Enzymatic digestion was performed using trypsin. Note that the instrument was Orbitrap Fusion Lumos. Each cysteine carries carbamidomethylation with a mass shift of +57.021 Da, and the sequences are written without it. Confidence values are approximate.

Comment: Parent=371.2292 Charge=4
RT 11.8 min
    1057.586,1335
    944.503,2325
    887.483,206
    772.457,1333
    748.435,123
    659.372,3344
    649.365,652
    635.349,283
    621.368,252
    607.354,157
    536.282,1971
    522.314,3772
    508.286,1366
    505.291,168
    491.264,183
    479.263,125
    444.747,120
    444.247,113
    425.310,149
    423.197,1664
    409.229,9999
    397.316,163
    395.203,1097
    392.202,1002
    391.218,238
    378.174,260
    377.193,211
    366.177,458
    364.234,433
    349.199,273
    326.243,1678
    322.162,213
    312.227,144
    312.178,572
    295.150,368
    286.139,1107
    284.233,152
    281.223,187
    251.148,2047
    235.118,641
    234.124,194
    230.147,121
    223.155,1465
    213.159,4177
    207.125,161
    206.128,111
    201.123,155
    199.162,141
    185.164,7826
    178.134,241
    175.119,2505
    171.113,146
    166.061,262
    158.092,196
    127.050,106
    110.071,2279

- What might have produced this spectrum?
  #1 LVLVLGDLHIPHR	99%

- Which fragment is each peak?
  - 175.119: y1+
- 312.178: y2+
- 409.229: y3+
- 522.314: y4+
- 659.372: y5+
- 772.457: y6+
- 887.483: y7+
- 444.247: y7++
- 944.503: y8+
- 1057.586: y9+
- 213.159: b2+
- 326.243: b3+
- 425.310: b4+
- 158.092: y1-NH3+
- 295.150: y2-NH3+
- 391.218: y3-H2O+
- 392.202: y3-NH3+
- 505.291: y4-NH3+
- 185.164: a2+
- 397.316: a4+
- 171.113: internal LG
- 207.125: internal PH-CO
- 223.155: internal LH-CO
- 235.118: internal PH
- 251.148: internal LH
- 286.139: internal LGD
- 312.227: internal VLV
- 364.234: internal LHI
- 366.177: internal DLH
- 423.197: internal GDLH
- 479.263: internal DLHI
- 110.071: immonium H
- 444.747: y7++ 13C

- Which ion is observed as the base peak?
  The identity of the m/z 409.229 peak is y3+: the last 3 residues (PHR), charge 1+.

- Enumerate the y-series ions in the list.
  y1, y2, y3, y4, y5, y6, y7, y8 and y9.